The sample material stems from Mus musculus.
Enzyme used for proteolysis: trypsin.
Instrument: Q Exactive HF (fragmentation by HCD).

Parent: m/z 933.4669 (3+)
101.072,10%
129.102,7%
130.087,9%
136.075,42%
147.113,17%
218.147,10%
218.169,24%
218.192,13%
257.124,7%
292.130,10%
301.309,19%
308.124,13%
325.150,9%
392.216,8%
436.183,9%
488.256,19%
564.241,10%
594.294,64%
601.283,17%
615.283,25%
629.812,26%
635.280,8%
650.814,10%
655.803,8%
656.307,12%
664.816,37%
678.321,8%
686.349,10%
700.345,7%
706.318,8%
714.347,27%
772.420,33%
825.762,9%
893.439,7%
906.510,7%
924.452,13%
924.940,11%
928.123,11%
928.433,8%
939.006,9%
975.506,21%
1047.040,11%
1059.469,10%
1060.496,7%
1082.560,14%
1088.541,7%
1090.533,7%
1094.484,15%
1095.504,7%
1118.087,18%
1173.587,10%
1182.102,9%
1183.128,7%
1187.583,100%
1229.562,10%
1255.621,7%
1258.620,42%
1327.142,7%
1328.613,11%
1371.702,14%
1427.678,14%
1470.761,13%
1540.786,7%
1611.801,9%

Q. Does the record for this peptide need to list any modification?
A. No, there is none to report.

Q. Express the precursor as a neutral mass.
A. Multiplying (m/z − 1.00728) by 3 gives a neutral mass of 2797.379 Da.

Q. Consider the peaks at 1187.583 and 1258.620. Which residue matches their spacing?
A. Gap 71.037: alanine (A), residue mass 71.037.

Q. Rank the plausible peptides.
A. SGYQQAASEHGLVVIAPDTSPRGCNIK
Assignment confidence: 0.99

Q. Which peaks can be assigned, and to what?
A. 1187.583 = y11, 594.294 = y11++, 1258.620 = y12, 136.075 = imm. Y, 664.816 = b13++, 714.347 = b14++, 629.812 = y12++, 615.283 = b12++, 975.506 = y9, 488.256 = y9++, 1118.087 = y22++, 147.113 = y1, 1427.678 = b14, 1371.702 = y13, 1082.560 = y21++, 308.124 = b3, 1470.761 = y14, 656.307 = b13-NH3++, 1328.613 = b13, 1047.040 = y20++, 101.072 = imm. Q, 1173.587 = y23-NH3++, 1229.562 = b12, 292.130 = int. YQ, 564.241 = b5, 686.349 = y13++, 939.006 = y18++, 130.087 = y1-NH3, 1182.102 = y23++, 1611.801 = b16, 436.183 = b4, 706.318 = b7, 635.280 = b6, 678.321 = a7, 655.803 = b13-H2O++, 1090.533 = y10, 1540.786 = b15, 257.124 = int. QQ, 129.102 = y1-H2O

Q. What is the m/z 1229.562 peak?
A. The peak at m/z 1229.562 comes from b12, that is, the first 12 residues (SGYQQAASEHGL), charge 1+.

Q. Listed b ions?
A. b3, b4, b5, b6, b7, b12, b13, b14, b15 and b16.

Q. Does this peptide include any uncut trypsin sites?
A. 1, C-terminal to R22.

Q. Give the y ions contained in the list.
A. y1, y9, y10, y11, y12, y13, y14, y18, y20, y21, y22 and y23.